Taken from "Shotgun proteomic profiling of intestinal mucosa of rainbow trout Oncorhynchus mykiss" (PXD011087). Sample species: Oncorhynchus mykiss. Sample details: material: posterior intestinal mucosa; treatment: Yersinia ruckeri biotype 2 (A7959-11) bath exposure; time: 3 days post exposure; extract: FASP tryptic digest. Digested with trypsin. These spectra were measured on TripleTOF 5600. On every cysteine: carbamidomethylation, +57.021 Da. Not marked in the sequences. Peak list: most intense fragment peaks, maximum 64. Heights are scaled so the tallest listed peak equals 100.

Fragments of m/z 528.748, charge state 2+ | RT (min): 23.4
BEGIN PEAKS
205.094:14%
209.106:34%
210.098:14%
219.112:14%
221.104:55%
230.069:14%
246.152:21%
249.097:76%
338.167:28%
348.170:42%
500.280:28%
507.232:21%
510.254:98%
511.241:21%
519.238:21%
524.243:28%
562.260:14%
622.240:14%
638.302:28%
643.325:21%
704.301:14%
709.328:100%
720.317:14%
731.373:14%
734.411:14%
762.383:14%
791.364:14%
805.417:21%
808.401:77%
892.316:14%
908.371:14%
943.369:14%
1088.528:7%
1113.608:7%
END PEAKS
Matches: {"(pyro)-QHVANDYAR": "99%"}
Formula: C45H65N15O15; Explained intensity: 47%; Bonds covered: 5 of 8; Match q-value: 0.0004; Precursor neutral mass: 1055.481 Da; Residues whose order the peaks leave open: Q1-H2, D6-Y7, A8-R9
Identified fragments:
BEGIN PEAKS
205.094:14% "?"
209.106:34% "?"
210.098:14% "?"
219.112:14% "?"
221.104:55% "a2"
230.069:14% "?"
246.152:21% "y2"
249.097:76% "b2"
338.167:28% "?"
348.170:42% "b3"
500.280:28% "?"
507.232:21% "?"
510.254:98% "?"
511.241:21% "?"
519.238:21% "?"
524.243:28% "y4"
562.260:14% "?"
622.240:14% "?"
638.302:28% "y5"
643.325:21% "?"
704.301:14% "?"
709.328:100% "y6"
720.317:14% "?"
731.373:14% "?"
734.411:14% "?"
762.383:14% "?"
791.364:14% "y7-NH3"
805.417:21% "?"
808.401:77% "y7"
892.316:14% "?"
908.371:14% "?"
943.369:14% "?"
1088.528:7% "?"
1113.608:7% "?"
END PEAKS